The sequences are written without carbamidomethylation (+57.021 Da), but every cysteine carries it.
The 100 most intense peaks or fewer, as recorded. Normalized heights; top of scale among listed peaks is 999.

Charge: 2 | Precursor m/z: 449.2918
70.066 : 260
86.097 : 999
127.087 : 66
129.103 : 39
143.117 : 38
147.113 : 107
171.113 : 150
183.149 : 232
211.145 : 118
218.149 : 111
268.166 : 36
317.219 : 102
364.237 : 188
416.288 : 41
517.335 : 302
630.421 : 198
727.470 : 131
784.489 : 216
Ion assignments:
ion	m/z
y1+ +K	147.113
y2+ +A	218.149
y3+ +V	317.219
y4+ +V	416.288
y5+ +T	517.335
y6+ +L	630.421
y7+ +P	727.470
y7++	364.237
y8+ +G	784.489
b2+ +IG	171.113
b3+ +P	268.166
y1-H2O+	129.103
a2+	143.117
int PL-CO	183.149
int PL	211.145
imm(P)	70.066
imm(L/I)	86.097
Candidates, best first:
1. IGPLTVVAK - 0.99
Mods: none; Molecular formula: C42H76N10O11; Matched intensity: 98%; Bonds covered: 8 of 8; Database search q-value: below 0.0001; Order not shown by the fragments: none

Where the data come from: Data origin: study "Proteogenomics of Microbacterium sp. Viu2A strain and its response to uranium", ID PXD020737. Species of origin: Microbacterium sp. Recorded for this sample: strain: Viu2A. The enzyme used for digestion was trypsin. Spectra from Q Exactive HF.